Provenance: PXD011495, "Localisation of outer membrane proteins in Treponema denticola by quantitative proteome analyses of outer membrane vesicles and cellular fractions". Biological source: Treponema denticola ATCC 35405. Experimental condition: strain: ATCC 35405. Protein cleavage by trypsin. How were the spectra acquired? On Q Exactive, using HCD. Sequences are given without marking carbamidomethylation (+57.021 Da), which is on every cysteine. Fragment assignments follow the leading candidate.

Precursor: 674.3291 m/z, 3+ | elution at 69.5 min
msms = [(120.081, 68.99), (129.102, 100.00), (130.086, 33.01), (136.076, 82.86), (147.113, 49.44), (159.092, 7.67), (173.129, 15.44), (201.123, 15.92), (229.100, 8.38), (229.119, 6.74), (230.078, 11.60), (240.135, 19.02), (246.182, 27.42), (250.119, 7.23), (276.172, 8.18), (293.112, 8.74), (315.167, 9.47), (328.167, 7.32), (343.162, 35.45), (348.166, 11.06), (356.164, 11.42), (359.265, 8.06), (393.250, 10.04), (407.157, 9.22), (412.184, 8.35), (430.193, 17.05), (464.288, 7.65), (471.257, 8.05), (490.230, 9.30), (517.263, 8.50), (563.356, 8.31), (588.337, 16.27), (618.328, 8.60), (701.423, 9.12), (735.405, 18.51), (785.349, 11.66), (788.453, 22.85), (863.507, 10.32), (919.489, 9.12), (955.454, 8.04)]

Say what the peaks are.
147.113 (y1), 246.182 (y2), 359.265 (y3), 588.337 (y5), 701.423 (y6), 788.453 (y7), 919.489 (y8), 276.172 (b2), 129.102 (y1-H2O), 130.086 (y1-NH3), 173.129 (internal-SI-CO), 201.123 (internal-SI), 229.119 (internal-DL), 230.078 (internal-ND), 293.112 (internal-YE), 315.167 (internal-SIN), 343.162 (internal-IND), 407.157 (internal-YEN), 430.193 (internal-SIND), 120.081 (Imm-F), 136.076 (Imm-Y)

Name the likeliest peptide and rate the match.
FKYENYQEMSINDLVK
How sure: almost certain
Other contenders: none

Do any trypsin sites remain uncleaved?
The chain stayed uncut after K2, which makes 1.